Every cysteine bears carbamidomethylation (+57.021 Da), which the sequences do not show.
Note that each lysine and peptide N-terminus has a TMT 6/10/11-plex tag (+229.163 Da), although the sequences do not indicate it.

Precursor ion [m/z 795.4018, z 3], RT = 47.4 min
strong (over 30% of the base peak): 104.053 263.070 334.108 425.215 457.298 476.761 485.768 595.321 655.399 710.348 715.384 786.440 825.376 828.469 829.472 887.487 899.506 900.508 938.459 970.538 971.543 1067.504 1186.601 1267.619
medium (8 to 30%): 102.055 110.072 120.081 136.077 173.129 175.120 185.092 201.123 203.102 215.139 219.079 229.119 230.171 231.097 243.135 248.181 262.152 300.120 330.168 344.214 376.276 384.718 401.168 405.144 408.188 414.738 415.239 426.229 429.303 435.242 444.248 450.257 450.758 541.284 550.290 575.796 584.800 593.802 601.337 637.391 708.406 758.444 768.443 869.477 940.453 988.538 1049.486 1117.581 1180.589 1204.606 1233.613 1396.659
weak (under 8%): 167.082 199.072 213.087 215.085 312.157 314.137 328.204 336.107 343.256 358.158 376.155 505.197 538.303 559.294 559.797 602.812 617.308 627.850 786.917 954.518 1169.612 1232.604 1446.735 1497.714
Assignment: NLPTMTTESLEIDDGLYSR
Probability: 99%
PTMs: only the fixed ones
Chemical formula: C99[13C]4H167N24[15N]O37S
Monoisotopic mass: 2383.1780 Da
Error: +2.3 ppm
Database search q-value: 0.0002
From protein: Ubiquitin-like modifier activating enzyme 6 (Uba6, A0ABK0LTY5)
Residues: 292-310
Neutral mass: 2383.184 Da
What each peak is: 102.055 is imm(E) | 104.053 is imm(M) | 136.077 is imm(Y) | 173.129 is int. SL-28 | 175.120 is y(1) | 185.092 is int. TT-18 | 201.123 is int. SL | 203.102 is int. TT | 213.087 is int. TE-18 | 215.139 is int. LE-28 | 229.119 is int. ID | 230.171 is cleaved tag | 231.097 is int. TE | 243.135 is int. LE | 262.152 is y(2) | 312.157 is int. ESL-18 | 330.168 is int. ESL | 344.214 is b(1) | 401.168 is int. IDDG | 408.188 is y(3)-17 | 425.215 is y(3) | 429.303 is a(2) | 457.298 is b(2) | 538.303 is y(4) | 595.321 is y(5) | 637.391 is b(4)-18 | 655.399 is b(4) | 710.348 is y(6) | 758.444 is a(5) | 786.440 is b(5) | 825.376 is y(7) | 869.477 is b(6)-18 | 887.487 is b(6) | 938.459 is y(8) | 988.538 is b(7) | 1049.486 is y(9)-18 | 1067.504 is y(9) | 1117.581 is b(8) | 1180.589 is y(10) | 1186.601 is b(9)-18 | 1204.606 is b(9) | 1267.619 is y(11) | 1396.659 is y(12) | 1446.735 is b(11) | 1497.714 is y(13)

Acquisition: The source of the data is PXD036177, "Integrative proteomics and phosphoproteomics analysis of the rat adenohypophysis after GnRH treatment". Sample from Rattus norvegicus. Peptides were generated by digestion with trypsin. MS/MS on Q Exactive HF, fragmentation by HCD.